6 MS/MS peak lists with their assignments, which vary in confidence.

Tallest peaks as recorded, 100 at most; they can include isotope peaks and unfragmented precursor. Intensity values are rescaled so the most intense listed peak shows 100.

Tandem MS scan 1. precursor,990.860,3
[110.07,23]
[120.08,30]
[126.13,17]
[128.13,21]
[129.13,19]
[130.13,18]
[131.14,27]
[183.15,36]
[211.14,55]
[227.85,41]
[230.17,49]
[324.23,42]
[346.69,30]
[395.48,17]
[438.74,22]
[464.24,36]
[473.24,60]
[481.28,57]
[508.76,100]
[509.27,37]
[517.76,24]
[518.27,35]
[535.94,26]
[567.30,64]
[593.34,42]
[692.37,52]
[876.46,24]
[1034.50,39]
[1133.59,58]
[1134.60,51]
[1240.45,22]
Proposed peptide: (tmt)-HNPGGPSSAVPLLLSYFQGPEAGPVHL, probability 0.60 / anything else, probability 0.40
Interpreted peaks: 110.07 imm. H, 120.08 imm. F, 126.13 reporter, 128.13 reporter, 129.13 reporter, 130.13 reporter, 131.14 reporter, 183.15 internal PL-CO, 211.14 internal PL, 230.17 whole tag, 324.23 internal PLL, 346.69 b5^2+, 438.74 b7^2+, 473.24 b8-H2O^2+, 481.28 b2, 508.76 b9-H2O^2+, 517.76 b9^2+, 567.30 b10^2+, 593.34 y6, 692.37 b5, 1133.59 b10, 1134.60 b10 iso1

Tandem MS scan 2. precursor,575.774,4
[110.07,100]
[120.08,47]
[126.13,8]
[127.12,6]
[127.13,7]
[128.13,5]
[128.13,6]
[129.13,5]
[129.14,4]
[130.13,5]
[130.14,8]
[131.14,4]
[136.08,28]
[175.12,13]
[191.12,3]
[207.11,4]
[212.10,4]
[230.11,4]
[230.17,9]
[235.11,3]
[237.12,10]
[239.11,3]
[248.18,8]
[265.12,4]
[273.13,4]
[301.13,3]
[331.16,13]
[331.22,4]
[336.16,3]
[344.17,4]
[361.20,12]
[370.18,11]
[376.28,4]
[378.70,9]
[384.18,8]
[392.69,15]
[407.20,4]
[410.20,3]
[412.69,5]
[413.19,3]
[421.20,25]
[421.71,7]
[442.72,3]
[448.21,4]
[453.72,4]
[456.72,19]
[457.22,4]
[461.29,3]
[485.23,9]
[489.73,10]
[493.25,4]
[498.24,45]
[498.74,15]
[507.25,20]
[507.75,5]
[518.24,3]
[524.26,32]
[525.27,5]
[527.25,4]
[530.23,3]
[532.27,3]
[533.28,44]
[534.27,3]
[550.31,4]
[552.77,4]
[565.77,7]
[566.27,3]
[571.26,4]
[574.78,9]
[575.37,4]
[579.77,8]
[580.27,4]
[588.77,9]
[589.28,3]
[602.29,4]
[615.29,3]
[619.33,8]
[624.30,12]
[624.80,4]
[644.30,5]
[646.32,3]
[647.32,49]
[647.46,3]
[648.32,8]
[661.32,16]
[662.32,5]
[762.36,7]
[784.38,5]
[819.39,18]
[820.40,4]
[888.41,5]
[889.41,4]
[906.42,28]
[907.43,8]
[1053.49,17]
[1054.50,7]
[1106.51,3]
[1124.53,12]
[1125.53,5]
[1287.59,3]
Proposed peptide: (tmt)-TSDNHGATYAFSGTHYWR, probability 0.99
Formula: C100[13C]4H143N28[15N]O31
Calculated mass: 2299.0609 Da
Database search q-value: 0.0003
Order not fixed by the main ion series: S2-D3
Interpreted peaks: 110.07 imm. H, 120.08 imm. F, 126.13 reporter, 127.12 reporter, 127.13 reporter, 128.13 reporter, 128.13 reporter, 129.13 reporter, 129.14 reporter, 130.13 reporter, 130.14 reporter, 131.14 reporter, 136.08 imm. Y, 175.12 y1, 207.11 internal YA-CO, 212.10 internal GAT-H2O, 230.11 internal GAT, 230.17 whole tag, 235.11 internal YA, 237.12 internal TY-CO, 239.11 internal TH, 265.12 internal TY, 273.13 internal HY-CO, 301.13 internal HY, 331.16 y4^2+, 331.22 b1, 336.16 internal ATY, 344.17 y2-NH3, 361.20 y2, 384.18 b5-NH3^2+, 392.69 b5^2+, 410.20 y6^2+, 412.69 b6-NH3^2+, 413.19 b6-NH3^2+ iso1, 421.20 b6^2+, 421.71 b6^2+ iso1, 448.21 b7-NH3^2+, 453.72 y7^2+, 456.72 b7^2+, 457.22 b7^2+ iso1, 498.24 b8-H2O^2+, 498.74 b8-H2O^2+ iso1, 507.25 b8^2+, 507.75 b8^2+ iso1, 524.26 y3, 525.27 y3 iso1, 527.25 y8^2+, 533.28 b3, 579.77 b9-H2O^2+, 580.27 b9-H2O^2+ iso1, 588.77 b9^2+, 589.28 b9^2+ iso1, 615.29 b10-H2O^2+, 619.33 a4, 624.30 b10^2+, 624.80 b10^2+ iso1, 644.30 y10^2+, 647.32 b4, 648.32 b4 iso1, 661.32 y4, 662.32 y4 iso1, 762.36 y5, 784.38 b5, 819.39 y6, 888.41 y7-H2O, 889.41 y7-H2O iso1, 906.42 y7, 907.43 y7 iso1, 1053.49 y8, 1054.50 y8 iso1, 1106.51 y9-H2O, 1124.53 y9, 1125.53 y9 iso1, 1287.59 y10

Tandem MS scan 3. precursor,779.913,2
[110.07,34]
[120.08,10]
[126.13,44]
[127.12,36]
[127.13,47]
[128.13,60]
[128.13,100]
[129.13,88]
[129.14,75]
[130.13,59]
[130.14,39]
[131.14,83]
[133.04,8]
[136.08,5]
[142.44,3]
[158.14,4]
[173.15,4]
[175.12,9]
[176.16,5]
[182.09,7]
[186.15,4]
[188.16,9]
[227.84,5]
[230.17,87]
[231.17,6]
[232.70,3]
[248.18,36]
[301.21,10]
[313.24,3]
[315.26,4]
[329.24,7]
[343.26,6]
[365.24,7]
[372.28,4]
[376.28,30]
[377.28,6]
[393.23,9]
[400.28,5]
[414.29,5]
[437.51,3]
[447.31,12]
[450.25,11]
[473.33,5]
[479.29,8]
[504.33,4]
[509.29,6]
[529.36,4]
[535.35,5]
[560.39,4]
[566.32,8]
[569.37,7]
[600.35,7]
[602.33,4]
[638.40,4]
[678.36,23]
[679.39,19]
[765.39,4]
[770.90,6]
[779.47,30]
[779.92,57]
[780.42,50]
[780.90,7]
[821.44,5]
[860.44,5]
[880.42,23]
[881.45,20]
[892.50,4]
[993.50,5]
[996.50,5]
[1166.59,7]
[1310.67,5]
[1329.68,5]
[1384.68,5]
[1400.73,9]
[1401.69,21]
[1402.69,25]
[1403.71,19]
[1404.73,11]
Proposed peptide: (tmt)-YGLDSDLSCK(tmt), probability 0.99
Formula: C62[13C]8H113N13[15N]2O22S
Calculated mass: 1557.8114 Da
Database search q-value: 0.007
Order not fixed by the main ion series: none
Interpreted peaks: 126.13 reporter, 127.12 reporter, 127.13 reporter, 128.13 reporter, 128.13 reporter, 129.13 reporter, 129.14 reporter, 130.13 reporter, 130.14 reporter, 131.14 reporter, 136.08 imm. Y, 230.17 whole tag, 231.17 whole tag iso1, 365.24 a1, 376.28 y1, 377.28 y1 iso1, 393.23 b1, 450.25 b2, 479.29 y2, 535.35 a3, 566.32 y3, 678.36 b4, 679.39 y4, 765.39 b5, 770.90 p-H2O^2+, 880.42 b6, 881.45 y6, 993.50 b7, 996.50 y7, 1166.59 y9

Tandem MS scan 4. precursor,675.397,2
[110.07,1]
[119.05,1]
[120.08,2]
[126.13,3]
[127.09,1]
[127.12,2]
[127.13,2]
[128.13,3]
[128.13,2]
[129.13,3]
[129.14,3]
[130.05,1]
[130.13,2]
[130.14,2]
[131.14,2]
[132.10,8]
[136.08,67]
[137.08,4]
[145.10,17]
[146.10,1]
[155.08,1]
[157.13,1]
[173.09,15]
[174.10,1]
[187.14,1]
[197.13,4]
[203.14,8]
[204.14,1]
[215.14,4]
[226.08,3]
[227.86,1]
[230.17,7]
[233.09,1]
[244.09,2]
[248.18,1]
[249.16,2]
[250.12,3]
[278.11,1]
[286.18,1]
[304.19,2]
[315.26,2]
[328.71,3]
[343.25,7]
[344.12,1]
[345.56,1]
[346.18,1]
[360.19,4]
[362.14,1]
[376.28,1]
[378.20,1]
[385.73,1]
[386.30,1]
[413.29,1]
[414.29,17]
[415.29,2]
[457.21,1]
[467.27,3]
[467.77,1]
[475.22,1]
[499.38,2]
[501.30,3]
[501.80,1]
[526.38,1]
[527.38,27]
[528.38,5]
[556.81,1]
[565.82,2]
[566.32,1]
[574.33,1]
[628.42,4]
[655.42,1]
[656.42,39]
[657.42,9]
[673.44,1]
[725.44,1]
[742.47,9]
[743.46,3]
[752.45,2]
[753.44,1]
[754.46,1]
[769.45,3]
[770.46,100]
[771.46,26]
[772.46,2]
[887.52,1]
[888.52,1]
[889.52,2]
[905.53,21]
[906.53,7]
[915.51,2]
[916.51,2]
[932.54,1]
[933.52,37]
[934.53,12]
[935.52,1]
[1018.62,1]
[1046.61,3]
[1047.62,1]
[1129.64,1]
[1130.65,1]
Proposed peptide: (tmt)-LALENYITAL, probability 0.99
Formula: C60[13C]4H105N12[15N]O18
Calculated mass: 1348.7805 Da
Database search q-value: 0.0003
Order not fixed by the main ion series: none
Interpreted peaks: 126.13 reporter, 127.12 reporter, 127.13 reporter, 128.13 reporter, 128.13 reporter, 129.13 reporter, 129.14 reporter, 130.13 reporter, 130.14 reporter, 131.14 reporter, 132.10 y1, 136.08 imm. Y, 137.08 imm. Y iso1, 145.10 internal TA-CO, 146.10 internal TA-CO iso1, 155.08 internal TA-H2O, 173.09 internal TA, 174.10 internal TA iso1, 187.14 internal IT-CO, 197.13 internal IT-H2O, 203.14 y2, 204.14 y2 iso1, 215.14 internal IT, 226.08 internal EN-H2O, 230.17 whole tag, 244.09 internal EN, 250.12 internal NY-CO, 278.11 internal NY, 286.18 y3-H2O, 304.19 y3, 315.26 a1, 343.25 b1, 360.19 internal YIT-H2O, 378.20 internal YIT, 386.30 a2, 414.29 b2, 415.29 b2 iso1, 499.38 a3, 527.38 b3, 528.38 b3 iso1, 628.42 a4, 656.42 b4, 657.42 b4 iso1, 742.47 a5, 752.45 b5-H2O, 753.44 b5-NH3, 770.46 b5, 771.46 b5 iso1, 905.53 a6, 906.53 a6 iso1, 915.51 b6-H2O, 916.51 b6-H2O iso1, 933.52 b6, 934.53 b6 iso1, 1018.62 a7, 1046.61 b7, 1047.62 b7 iso1, 1129.64 b8-H2O, 1130.65 b8-H2O iso1

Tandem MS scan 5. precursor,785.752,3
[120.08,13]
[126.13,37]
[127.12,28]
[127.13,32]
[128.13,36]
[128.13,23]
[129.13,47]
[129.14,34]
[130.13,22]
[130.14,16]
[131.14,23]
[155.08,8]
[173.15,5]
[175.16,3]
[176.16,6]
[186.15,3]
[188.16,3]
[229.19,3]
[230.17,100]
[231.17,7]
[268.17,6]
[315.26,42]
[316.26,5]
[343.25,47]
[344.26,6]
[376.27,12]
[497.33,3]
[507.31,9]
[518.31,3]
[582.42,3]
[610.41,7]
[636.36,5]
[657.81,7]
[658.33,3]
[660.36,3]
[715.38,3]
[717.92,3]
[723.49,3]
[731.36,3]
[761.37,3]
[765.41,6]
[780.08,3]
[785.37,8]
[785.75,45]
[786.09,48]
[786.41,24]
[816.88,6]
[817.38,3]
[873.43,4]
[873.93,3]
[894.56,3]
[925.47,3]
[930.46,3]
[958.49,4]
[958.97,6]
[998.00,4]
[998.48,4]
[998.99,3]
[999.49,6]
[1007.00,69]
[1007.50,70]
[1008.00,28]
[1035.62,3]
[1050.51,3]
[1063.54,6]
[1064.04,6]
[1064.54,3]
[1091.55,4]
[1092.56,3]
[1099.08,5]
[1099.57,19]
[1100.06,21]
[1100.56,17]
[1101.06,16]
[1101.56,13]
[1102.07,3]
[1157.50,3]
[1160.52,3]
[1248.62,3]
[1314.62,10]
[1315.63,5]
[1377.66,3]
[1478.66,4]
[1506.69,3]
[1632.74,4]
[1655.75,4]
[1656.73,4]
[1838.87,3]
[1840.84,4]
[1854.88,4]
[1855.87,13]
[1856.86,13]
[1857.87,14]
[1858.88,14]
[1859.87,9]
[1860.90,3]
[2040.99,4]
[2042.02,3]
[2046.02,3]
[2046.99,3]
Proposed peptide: (tmt)-LPGLLGNFPGPFEEEMK(tmt) with a sodium ion in place of a proton (+21.982 Da) (unlocalised), probability 0.90
Interpreted peaks: 120.08 imm. F, 126.13 reporter, 127.12 reporter, 127.13 reporter, 128.13 reporter, 128.13 reporter, 129.13 reporter, 129.14 reporter, 130.13 reporter, 130.14 reporter, 131.14 reporter, 155.08 internal PG, 230.17 whole tag, 231.17 whole tag iso1, 268.17 internal PGL, 315.26 a1, 316.26 a1 iso1, 343.25 b1, 344.26 b1 iso1, 376.27 y1, 497.33 b3, 507.31 y2, 582.42 a4, 610.41 b4, 636.36 y3, 657.81 y9^2+, 723.49 b5, 765.41 y4, 780.08 p-NH3^3+, 785.75 p^3+, 786.09 p^3+ iso1, 786.41 p^3+ iso2, 816.88 y12^2+, 817.38 y12^2+ iso1, 873.43 y13^2+, 873.93 y13^2+ iso1, 894.56 b7, 958.49 y15^2+, 998.00 y16-H2O^2+, 998.48 y16-NH3^2+, 998.99 y16-NH3^2+ iso1, 999.49 y16-NH3^2+ iso2, 1007.00 y16^2+, 1007.50 y16^2+ iso1, 1008.00 y16^2+ iso2, 1314.62 y9, 1315.63 y9 iso1, 1632.74 y12

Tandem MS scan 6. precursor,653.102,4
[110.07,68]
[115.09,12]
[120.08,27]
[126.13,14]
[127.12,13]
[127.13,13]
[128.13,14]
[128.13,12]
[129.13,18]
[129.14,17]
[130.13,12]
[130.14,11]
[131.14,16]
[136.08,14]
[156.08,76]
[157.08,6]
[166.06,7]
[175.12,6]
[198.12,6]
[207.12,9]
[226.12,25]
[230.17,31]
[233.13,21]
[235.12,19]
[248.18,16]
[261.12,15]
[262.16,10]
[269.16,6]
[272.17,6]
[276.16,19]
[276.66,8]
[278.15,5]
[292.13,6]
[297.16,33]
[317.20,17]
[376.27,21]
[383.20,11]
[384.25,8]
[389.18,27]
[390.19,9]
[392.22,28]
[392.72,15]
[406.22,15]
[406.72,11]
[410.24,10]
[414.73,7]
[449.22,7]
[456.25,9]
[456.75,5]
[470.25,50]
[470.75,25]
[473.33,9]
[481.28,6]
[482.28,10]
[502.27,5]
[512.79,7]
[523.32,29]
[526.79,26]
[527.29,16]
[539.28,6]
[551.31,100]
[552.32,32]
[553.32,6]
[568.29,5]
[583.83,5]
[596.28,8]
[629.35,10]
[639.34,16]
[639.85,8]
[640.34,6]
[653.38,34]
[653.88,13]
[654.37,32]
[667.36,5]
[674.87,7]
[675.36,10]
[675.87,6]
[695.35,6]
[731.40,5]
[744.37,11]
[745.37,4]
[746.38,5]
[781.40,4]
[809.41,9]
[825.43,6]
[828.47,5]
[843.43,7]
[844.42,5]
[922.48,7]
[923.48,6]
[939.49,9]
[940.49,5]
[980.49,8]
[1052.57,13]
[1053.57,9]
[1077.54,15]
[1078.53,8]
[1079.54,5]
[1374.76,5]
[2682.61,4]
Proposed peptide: (tmt)-SPHPYQLPQALAPHVDFVGGLH, probability 0.99
Formula: C119[13C]4H182N31[15N]O31
Calculated mass: 2608.3753 Da
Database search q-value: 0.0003
Order not fixed by the main ion series: P2-H3, P4-Y5, P8-Q9
Interpreted peaks: 110.07 imm. H, 120.08 imm. F, 126.13 reporter, 127.12 reporter, 127.13 reporter, 128.13 reporter, 128.13 reporter, 129.13 reporter, 129.14 reporter, 130.13 reporter, 130.14 reporter, 131.14 reporter, 136.08 imm. Y, 156.08 y1, 157.08 y1 iso1, 198.12 internal PQ-CO, 207.12 internal PH-CO, 226.12 internal PQ, 230.17 whole tag, 233.13 internal PY-CO, 235.12 internal PH, 261.12 internal PY, 269.16 y2, 276.16 b3^2+, 276.66 b3^2+ iso1, 292.13 internal YQ, 297.16 internal PQA, 317.20 b1, 383.20 y4, 389.18 internal PYQ, 390.19 internal PYQ iso1, 406.22 b5^2+, 406.72 b5^2+ iso1, 410.24 internal LPQA, 449.22 internal PHVD, 470.25 b6^2+, 470.75 b6^2+ iso1, 481.28 internal PQALA, 482.28 y5, 502.27 internal PYQL, 523.32 a3, 526.79 b7^2+, 527.29 b7^2+ iso1, 539.28 y10^2+, 551.31 b3, 552.32 b3 iso1, 553.32 b3 iso2, 596.28 internal PHVDF, 629.35 y6, 639.34 b9^2+, 674.87 b10^2+, 675.36 b10^2+ iso1, 675.87 b10^2+ iso2, 695.35 internal PHVDFV, 731.40 b11^2+, 744.37 y7, 745.37 y7 iso1, 825.43 y8-H2O, 843.43 y8, 939.49 b6, 940.49 b6 iso1, 980.49 y9, 1052.57 b7, 1053.57 b7 iso1, 1077.54 y10

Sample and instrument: Sample from Homo sapiens. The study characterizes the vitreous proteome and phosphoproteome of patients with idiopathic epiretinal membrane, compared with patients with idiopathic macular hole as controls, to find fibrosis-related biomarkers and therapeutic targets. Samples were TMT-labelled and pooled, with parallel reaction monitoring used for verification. Recorded for this sample: material: vitreous humor. Digested with trypsin. Acquired on Orbitrap Exploris 480 with HCD.